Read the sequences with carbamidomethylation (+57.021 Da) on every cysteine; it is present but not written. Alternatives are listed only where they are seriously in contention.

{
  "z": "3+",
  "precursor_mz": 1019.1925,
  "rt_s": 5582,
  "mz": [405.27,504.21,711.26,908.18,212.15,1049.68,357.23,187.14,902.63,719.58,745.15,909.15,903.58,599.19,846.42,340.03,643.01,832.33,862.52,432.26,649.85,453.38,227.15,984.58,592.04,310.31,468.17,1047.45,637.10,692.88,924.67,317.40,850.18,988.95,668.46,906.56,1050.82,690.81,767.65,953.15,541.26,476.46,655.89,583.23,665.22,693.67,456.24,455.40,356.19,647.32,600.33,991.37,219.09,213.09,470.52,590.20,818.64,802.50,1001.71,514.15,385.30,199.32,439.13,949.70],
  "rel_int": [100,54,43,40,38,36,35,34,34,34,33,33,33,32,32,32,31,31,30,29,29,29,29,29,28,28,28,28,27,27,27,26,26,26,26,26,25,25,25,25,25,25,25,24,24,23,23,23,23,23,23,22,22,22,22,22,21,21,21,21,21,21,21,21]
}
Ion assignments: no ion series assigned
Plausible peptides: not identified
Observed mass: 3054.556 Da

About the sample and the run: Origin (species): Mus musculus. Sample details: material: oncogene-expressing (E1A, HRas G12V) mouse embryonic fibroblasts; genotype: Rnf144b knockdown (shRNA); medium: DMEM with 10% FBS. Proteins were cut into peptides with trypsin. Acquisition details: instrument Orbitrap Eclipse, fragmentation HCD. Fragment masses are of low resolution, good to about 0.5 m/z.